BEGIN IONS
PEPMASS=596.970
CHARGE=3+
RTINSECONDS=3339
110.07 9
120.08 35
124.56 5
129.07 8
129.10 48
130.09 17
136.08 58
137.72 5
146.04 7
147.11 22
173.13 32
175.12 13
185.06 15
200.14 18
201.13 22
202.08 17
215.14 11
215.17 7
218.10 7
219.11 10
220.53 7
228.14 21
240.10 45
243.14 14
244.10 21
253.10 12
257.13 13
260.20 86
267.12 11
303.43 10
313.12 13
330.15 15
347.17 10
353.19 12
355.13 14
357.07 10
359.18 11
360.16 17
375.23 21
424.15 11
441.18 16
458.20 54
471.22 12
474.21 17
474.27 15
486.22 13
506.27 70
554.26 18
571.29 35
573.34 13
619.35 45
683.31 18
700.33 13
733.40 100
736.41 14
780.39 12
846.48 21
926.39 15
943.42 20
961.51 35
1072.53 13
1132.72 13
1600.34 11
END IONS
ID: SNQQLEQDLNIMDIK
Probability correct: 0.99
Modified residues: none
Molecular formula: C74H125N21O28S
Bonds covered: 13 of 14
Source protein: Ras GTPase-activating-like protein IQGAP3 (IQGAP3, Q86VI3)
Protein positions: 887-901
Observed mass: 1787.888 Da
Order taken from the database: S1-N2
Fragment assignments: 733.40 y6, 260.20 y2, 506.27 y4, 458.20 b4, 129.10 y1-18, 619.35 y5, 571.29 b5, 961.51 y8, 147.11 y1, 846.48 y7, 228.14 LN internal, 244.10 QD internal, 375.23 y3, 943.42 b8, 200.14 LN-28 internal, 554.26 b5-17, 683.31 b6-17, 474.21 NIMD internal, 202.08 b2, 130.09 y1-17, 360.16 IMD internal, 441.18 b4-17, 330.15 b3, 926.39 b8-17, 185.06 b2-17, 243.14 LE internal, 486.22 LEQD internal, 1072.53 y9-17, 700.33 b6, 313.12 b3-17, 257.13 QQ internal, 359.18 NIM internal, 215.14 LE-28 internal

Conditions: Sample source (organism): Homo sapiens. The digest was prepared with trypsin. Fragmentation type: HCD.